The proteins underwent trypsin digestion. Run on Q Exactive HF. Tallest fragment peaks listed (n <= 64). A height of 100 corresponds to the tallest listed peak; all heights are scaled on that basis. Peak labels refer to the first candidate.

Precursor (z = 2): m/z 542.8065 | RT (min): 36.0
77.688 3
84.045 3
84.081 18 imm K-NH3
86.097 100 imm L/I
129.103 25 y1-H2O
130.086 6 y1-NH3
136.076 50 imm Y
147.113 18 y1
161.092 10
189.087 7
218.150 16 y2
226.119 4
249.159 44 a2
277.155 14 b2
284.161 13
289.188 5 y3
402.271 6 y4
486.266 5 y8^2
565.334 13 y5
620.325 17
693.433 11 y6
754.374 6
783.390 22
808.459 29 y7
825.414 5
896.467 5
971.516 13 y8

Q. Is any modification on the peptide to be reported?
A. No modification to report.

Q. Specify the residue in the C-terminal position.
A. Lysine (K).

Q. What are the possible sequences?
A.
1. IYDKYLAAK (confidence 99%)

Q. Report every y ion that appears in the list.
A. y1, y2, y3, y4, y5, y6, y7 and y8.

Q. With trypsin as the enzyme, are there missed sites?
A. 1 missed: after K4.

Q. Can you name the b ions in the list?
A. b2.